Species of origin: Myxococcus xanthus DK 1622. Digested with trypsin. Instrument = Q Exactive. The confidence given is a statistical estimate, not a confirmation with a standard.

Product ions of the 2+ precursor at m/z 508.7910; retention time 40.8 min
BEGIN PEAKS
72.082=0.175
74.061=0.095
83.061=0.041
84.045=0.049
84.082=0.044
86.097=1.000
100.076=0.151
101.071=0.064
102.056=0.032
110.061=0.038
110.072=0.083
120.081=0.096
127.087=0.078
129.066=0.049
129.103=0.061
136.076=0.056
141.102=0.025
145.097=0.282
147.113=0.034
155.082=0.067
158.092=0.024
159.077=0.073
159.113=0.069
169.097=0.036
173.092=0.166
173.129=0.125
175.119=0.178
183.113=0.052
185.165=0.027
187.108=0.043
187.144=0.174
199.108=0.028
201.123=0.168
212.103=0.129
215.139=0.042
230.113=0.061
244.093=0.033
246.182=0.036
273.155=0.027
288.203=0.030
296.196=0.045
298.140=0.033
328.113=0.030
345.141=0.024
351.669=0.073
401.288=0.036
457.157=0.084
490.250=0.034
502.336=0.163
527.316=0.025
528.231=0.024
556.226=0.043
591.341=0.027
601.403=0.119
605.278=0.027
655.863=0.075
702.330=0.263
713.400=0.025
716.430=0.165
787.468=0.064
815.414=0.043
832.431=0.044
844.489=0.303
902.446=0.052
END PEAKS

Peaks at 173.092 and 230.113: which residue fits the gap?
The step is 57.021; glycine (G) has residue mass 57.021 and matches it.

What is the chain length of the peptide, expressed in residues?
10 residues long.

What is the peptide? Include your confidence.
ATGADVTLLR (confidence 0.99)

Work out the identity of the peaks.
72.082 (imm(V)); 74.061 (imm(T)); 86.097 (imm(L/I)); 101.071 (internal GA-CO); 129.066 (internal GA); 145.097 (a2+); 155.082 (b2-H2O+); 158.092 (y1-NH3+); 159.077 (internal TG); 173.092 (b2+); 173.129 (internal VT-CO); 175.119 (y1+); 183.113 (internal VT-H2O); 187.144 (internal TL-CO); 201.123 (internal VT); 212.103 (b3-H2O+); 215.139 (internal TL); 230.113 (b3+); 244.093 (internal GAD); 288.203 (y2+); 345.141 (internal TGAD); 401.288 (y3+); 502.336 (y4+); 601.403 (y5+); 716.430 (y6+); 787.468 (y7+); 844.489 (y8+)

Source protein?
Aminotransferase, classes I and II (MXAN_1407, Q1DCF9), residues 120 to 129.

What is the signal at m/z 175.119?
m/z 175.119 is identified as y1+, representing the last residue (R), charge 1+.

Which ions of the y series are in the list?
y1, y2, y3, y4, y5, y6, y7 and y8.